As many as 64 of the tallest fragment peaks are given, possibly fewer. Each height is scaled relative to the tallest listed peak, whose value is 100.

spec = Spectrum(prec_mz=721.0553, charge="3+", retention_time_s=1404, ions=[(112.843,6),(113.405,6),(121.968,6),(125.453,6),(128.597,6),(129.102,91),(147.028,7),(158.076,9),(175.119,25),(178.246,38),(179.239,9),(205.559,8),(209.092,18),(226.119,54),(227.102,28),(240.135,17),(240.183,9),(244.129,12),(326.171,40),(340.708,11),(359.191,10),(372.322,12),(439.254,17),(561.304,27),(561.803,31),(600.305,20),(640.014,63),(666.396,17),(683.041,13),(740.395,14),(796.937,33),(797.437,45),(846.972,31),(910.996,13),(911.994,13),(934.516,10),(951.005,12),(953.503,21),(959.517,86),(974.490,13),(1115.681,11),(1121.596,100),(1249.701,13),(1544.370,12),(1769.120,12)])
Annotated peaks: 175.119 [y1]; 226.119 [b2-H2O]; 227.102 [b2-NH3]; 244.129 [b2]; 326.171 [internal-PEV]; 359.191 [internal-TEK]; 439.254 [internal-PEVI]; 561.304 [y10^2]; 561.803 [y10^2 M+1]; 640.014 [y17^3]; 666.396 [y5]; 740.395 [y13^2]; 796.937 [y14^2]; 797.437 [y14^2 M+1]; 910.996 [y16^2]; 951.005 [y17-NH3^2]; 953.503 [y8]; 959.517 [y17^2]; 1121.596 [y10]; 1249.701 [y11]
Peptide: DKPEVITEKPAGTETVYKR - confident, 99%
PTMs: none
Monoisotopic mass: 2160.1426 Da
Matched intensity: 62%
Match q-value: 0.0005
Neutral mass: 2160.144 Da
Peptide ends: one end was not made by the enzyme
Residues the ladder does not order: D1-K2, E4-V5, T7-E8, P10-A11, G12-E14, T15-K18

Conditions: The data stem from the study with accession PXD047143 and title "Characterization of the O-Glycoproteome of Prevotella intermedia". The sample analysed here came from Prevotella intermedia ATCC 25611 = DSM 20706. Conditions of this sample: strain: ATCC 25611. Digested with trypsin. Tandem mass spectra were obtained on Orbitrap Fusion Lumos.